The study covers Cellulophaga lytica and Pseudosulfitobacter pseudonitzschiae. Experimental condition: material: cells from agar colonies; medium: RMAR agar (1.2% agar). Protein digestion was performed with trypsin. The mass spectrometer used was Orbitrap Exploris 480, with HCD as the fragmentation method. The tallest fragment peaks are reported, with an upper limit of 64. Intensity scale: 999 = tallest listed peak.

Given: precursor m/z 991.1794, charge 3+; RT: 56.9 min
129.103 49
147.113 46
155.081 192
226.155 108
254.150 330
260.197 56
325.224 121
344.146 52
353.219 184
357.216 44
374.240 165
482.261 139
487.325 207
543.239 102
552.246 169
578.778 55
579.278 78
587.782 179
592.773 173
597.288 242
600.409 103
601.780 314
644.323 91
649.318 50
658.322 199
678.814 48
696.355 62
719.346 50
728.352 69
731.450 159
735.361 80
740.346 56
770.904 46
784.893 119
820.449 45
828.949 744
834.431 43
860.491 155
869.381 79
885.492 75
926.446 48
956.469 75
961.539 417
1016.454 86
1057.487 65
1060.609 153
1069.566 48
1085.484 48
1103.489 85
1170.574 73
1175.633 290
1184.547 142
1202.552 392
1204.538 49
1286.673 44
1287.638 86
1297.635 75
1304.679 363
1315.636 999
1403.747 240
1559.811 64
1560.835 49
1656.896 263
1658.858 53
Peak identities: 147.113 is y1 | 260.197 is y2 | 374.240 is y3 | 487.325 is y4 | 600.409 is y5 | 731.450 is y6 | 860.491 is y7 | 961.539 is y8 | 1060.609 is y9 | 1175.633 is y10 | 1304.679 is y11 | 1403.747 is y12 | 1656.896 is y15 | 828.949 is y15(2+) | 885.492 is y16(2+) | 740.346 is b6 | 869.381 is b7 | 1016.454 is b8 | 1103.489 is b9 | 552.246 is b9(2+) | 1202.552 is b10 | 601.780 is b10(2+) | 1315.636 is b11 | 658.322 is b11(2+) | 735.361 is b13(2+) | 784.893 is b14(2+) | 834.431 is b15(2+) | 956.469 is b17(2+) | 129.103 is y1-H2O | 357.216 is y3-NH3 | 1286.673 is y11-H2O | 644.323 is y11-NH3(2+) | 543.239 is b9-H2O(2+) | 1184.547 is b10-H2O | 592.773 is b10-H2O(2+) | 1297.635 is b11-H2O | 649.318 is b11-H2O(2+) | 1287.638 is a11 | 155.081 is PG internal | 254.150 is PGV internal | 344.146 is VED internal | 353.219 is PGVV internal | 482.261 is PGVVE internal | 597.288 is PGVVED internal
Possible peptides:
1) MDKVEHEFSVIPGVVEDVTEMILNLK, 99%
Calculated monoisotopic mass: 2970.5082 Da | Share of listed intensity explained: 86% | Cleavages seen: 19 of 25